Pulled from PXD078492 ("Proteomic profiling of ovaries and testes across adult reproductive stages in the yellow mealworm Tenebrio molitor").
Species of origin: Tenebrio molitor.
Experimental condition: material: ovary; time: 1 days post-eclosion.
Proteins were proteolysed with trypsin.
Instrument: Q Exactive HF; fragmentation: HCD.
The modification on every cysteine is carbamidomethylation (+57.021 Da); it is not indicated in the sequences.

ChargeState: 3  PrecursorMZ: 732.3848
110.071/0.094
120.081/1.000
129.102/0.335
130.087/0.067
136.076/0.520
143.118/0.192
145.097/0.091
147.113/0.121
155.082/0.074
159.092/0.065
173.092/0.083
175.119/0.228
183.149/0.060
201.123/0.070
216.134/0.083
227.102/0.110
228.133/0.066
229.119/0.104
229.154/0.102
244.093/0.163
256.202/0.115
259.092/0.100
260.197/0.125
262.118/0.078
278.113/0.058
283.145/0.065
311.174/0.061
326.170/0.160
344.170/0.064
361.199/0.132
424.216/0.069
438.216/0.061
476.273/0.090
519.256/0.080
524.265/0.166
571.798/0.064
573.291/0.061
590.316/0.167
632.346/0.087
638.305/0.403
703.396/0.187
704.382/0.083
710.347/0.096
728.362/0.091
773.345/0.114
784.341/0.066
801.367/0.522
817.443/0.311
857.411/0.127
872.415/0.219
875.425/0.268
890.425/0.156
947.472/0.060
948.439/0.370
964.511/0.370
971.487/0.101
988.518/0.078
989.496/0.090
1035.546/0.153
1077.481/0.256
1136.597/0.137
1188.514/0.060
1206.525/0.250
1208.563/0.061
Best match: ENIKQDFLATAFNLNSEIK
Probability correct: 99%
Mods: none; Formula: C98H155N25O32; Monoisotopic mass: 2194.1270 Da; Precursor error: +2.5 ppm; Share of listed intensity explained: 43%; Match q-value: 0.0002; Source protein: Apolipophorin (GEV33_014302, A0A8J6LD42); Taxon: Tenebrio molitor
Peaks accounted for:
120.08 imm(F)
129.10 y1-18
130.09 y1-17
147.11 y1
244.09 b2
260.20 y2
438.22 b7^2
476.27 y4
519.26 int. KQDF
571.80 b10-18^2
573.29 y5-17
590.32 y5
703.40 y6
710.35 b6-18
728.36 b6
817.44 y7
857.41 b7-18
875.43 b7
947.47 y8-17
964.51 y8
971.49 b8-17
988.52 b8
1035.55 y9
1136.60 y10
Probable co-eluting peptide: EGYSKPEVVEEFYNYWR, 3+, precursor 732.34. Ions: y1 175.12, y2 361.20, y3 524.27, y4 638.31, y5 801.37, b8 890.43, y6 948.44, b9 989.50, y7 1077.48, y8 1206.53